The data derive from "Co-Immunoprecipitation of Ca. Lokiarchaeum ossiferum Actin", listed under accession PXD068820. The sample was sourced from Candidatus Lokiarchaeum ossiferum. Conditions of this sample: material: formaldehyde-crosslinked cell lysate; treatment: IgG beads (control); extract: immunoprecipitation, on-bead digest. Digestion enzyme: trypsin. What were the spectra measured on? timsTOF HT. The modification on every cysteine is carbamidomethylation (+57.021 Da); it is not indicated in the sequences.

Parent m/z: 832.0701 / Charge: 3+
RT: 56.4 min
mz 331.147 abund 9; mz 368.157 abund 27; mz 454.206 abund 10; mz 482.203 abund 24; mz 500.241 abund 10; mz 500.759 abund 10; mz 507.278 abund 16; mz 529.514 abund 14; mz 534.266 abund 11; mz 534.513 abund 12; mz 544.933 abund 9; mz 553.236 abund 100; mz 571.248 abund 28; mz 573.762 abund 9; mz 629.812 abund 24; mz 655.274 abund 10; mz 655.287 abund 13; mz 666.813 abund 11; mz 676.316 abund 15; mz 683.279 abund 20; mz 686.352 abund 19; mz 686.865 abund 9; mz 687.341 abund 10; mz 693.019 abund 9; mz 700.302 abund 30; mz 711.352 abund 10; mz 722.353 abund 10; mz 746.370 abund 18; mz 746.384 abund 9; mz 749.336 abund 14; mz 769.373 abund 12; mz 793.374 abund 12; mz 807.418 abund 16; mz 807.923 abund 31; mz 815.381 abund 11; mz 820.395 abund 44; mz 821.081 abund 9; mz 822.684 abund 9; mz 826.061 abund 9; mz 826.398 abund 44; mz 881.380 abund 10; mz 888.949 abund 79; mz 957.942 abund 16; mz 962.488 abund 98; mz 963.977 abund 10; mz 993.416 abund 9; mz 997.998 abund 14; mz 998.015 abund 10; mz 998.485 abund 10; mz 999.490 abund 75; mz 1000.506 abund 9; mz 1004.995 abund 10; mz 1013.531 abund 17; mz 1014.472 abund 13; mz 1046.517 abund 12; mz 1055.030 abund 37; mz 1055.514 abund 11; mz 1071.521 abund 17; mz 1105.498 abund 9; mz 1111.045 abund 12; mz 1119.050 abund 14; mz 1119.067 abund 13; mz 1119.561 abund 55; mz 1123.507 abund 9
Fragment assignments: 454.206 (y3), 629.812 (y10++), 686.352 (y11++), 807.418 (y13++), 888.949 (y14++), 962.488 (y15++), 997.998 (y16++), 1055.030 (y17++), 1119.050 (y18++), 746.370 (y18+++), 571.248 (b5), 881.380 (b7), 1123.507 (b9), 687.341 (b11++), 1046.517 (y17-NH3++), 368.157 (b3-H2O), 482.203 (b4-H2O), 553.236 (b5-H2O), 700.302 (b6-H2O), 1105.498 (b9-H2O), 826.061 (prec-H2O+++), 826.398 (prec-NH3+++)
Top hit: EQQNAFYEILHLPNLTEEQR and a sodium ion in place of a proton (+21.982 Da), position not fixed by the fragments
Confidence: probable, 90%
Taxon: Staphylococcus aureus | Observed mass: 2493.188 Da